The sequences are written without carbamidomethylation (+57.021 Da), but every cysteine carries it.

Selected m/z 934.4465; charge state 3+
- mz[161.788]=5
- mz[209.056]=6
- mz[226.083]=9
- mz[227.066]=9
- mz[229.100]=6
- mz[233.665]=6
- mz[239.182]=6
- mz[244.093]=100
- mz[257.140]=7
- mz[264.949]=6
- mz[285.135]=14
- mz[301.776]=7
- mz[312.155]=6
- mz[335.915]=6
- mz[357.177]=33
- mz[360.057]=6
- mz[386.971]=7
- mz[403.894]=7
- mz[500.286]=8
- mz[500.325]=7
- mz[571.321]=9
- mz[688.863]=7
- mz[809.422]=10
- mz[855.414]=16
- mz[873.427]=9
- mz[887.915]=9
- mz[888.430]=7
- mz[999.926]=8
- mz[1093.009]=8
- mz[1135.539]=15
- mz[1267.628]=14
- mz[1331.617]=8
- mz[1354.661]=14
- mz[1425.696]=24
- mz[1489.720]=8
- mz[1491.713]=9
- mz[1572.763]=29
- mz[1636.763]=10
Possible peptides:
- DQLLFTYFHFASSEELTHAM[+15.9949]LER - 0.90
Molecular formula: C127H185N31O39S
Calculated mass: 2800.3167 Da
Intensity explained: 71%
Bonds covered: 7 of 22
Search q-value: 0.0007
Protein match: Alanine dehydrogenase (Fjoh_0022, A5FP13)
Location: 88-110
Taxon: Flavobacterium johnsoniae
Stretches of unproven order: D1-Q2, L4-F5, T6-H9, A11-S12, S13-L16, T17-R23
Identified fragments:
- 244.09: b2
- 357.18: b3
- 1572.76: y14-CH4SO
- 1425.70: y13-CH4SO
- 855.41: y7-H2O
- 285.14: internal-FH
- 1267.63: y11-CH4SO
- 1354.66: y12-CH4SO
- 809.42: y7-CH4SO
- 1636.76: y14
- 226.08: b2-H2O
- 571.32: y5-CH4SO
- 227.07: b2-NH3
- 873.43: y7
- 1093.01: y18(2+)
- 500.29: y4-CH4SO
- 1331.62: y11
- 1489.72: y13
- 257.14: internal-FH-CO

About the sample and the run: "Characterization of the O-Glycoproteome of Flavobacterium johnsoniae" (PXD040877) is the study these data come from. The sample derives from Flavobacterium johnsoniae UW101. Experimental condition: strain: UW101; extract: SDS-PAGE gel bands, trypsin digest. Digestion protease: trypsin. MS/MS acquired on Orbitrap Fusion Lumos.